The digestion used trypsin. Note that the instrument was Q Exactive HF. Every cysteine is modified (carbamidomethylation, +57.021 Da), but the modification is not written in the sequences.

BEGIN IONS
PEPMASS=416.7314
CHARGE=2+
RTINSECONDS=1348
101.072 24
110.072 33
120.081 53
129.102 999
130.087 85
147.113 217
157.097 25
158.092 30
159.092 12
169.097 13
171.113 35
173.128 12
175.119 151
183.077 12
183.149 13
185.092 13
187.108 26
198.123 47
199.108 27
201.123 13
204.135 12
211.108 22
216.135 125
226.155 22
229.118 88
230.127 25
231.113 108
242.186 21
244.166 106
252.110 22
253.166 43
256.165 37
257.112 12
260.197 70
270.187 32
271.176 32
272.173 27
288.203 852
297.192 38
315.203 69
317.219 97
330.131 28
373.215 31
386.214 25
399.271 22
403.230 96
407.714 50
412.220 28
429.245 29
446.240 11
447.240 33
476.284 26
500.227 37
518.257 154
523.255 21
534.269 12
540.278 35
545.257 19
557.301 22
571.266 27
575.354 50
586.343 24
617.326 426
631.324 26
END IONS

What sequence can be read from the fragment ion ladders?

The precursor's neutral mass is 831.448 Da, given m/z 416.7314 and charge 2+.

y series read C-terminus first; origin at water plus a proton (19.018):
y1 175.119: +156.101 = R
y2 288.203: +113.084 = L/I
y3 403.230: +115.027 = D
y4 518.257: +115.027 = D
y5 617.326: +99.069 = V
Spacing between the final y ion and MH+: 215.13 = possibly K + S

The b-ion series, read from the N-terminus, with a start of 1.007 (one proton):
b2 216.135: +215.128 = possibly K + S
b3 315.203: +99.068 = V
b5 545.257: +230.054 = a gap consistent with D + D
MH+ - H2O - last b ion: 269.19 = possibly L/I + R

Sequence with mass gaps: (215.128 Da)VDDLR. Any L could be I.

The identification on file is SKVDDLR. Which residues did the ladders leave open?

- SK: calculated 215.127, observed 215.128
Total: 831.445 Da calculated, 831.448 Da from the precursor.

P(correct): 99%
Matched peaks:
288.203,y2
617.326,y5
518.257,y4
175.119,y1
216.135,b2
403.230,y3
229.118,internal-DL
315.203,b3
198.123,b2-H2O
297.192,b3-H2O
271.176,y2-NH3
373.215,y6++
158.092,y1-NH3
330.131,internal-VDD
412.220,b4-H2O
199.108,b2-NH3
545.257,b5
201.123,internal-DL-CO